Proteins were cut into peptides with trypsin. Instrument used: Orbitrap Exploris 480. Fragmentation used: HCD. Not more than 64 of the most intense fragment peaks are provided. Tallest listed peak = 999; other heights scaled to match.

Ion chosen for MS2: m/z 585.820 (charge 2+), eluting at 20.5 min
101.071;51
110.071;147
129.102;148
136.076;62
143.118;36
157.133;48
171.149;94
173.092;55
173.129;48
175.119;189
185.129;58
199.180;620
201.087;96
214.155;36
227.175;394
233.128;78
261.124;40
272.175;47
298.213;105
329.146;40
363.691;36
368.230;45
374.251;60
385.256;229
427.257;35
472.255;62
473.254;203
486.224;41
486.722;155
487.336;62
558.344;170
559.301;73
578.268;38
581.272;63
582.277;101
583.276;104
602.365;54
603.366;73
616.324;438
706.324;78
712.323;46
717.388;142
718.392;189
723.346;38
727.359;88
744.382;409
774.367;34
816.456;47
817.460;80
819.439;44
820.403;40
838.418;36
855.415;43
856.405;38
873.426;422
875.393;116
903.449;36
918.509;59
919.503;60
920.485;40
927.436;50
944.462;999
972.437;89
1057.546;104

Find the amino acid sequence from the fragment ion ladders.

The precursor m/z of 585.820 at charge 2+ translates to a neutral mass of 1169.625 Da.

y ladder as read from the C-terminus, with water plus a proton (19.018) as the base:
y1 175.119: +156.101 = R
y3 385.256: +210.137 = a gap (could be L/I + P, in either order)
y? 559.301: +174.045 = a gap (could be A + C, or S + S, in either order)
y? 616.324: +57.023 = G
y? 744.382: +128.058 = Q
y? 873.426: +129.044 = E
y? 944.462: +71.036 = A
y? 1057.546: +113.084 = L/I
From: last y ion; to: whole peptide (MH+); difference: 113.09 = L/I

From a start of one proton (1.007), the b ions read from the N-terminal end:
b2 227.175: +226.168 = maybe L/I + L/I
b3 298.213: +71.038 = A
b4 427.257: +129.044 = E

Putting the steps together: LLAEQG[174.045 Da][210.137 Da]R. This is not a full sequence. Read L as L or I.

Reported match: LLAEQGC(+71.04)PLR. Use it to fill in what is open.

C(+71.04) weighs 174.046, for the gap of 174.045.
PL weighs 210.137, for the gap of 210.137.
The peptide's calculated mass is 1169.623 Da.

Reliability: 0.90
Annotated peaks:
- imm(Q), 101.071
- int LA-CO, 157.133
- int AE-CO, 173.092
- y1, 175.119
- int LA, 185.129
- a2, 199.180
- int AE, 201.087
- b2, 227.175
- b3, 298.213
- int AEQ, 329.146
- y3-NH3, 368.230
- y3, 385.256
- b4, 427.257
- y4, 559.301
- y5, 616.324
- y6-NH3, 727.359
- y6, 744.382
- y7-H2O, 855.415
- y7-NH3, 856.405
- y7, 873.426
- y8-NH3, 927.436
- y8, 944.462
- y9, 1057.546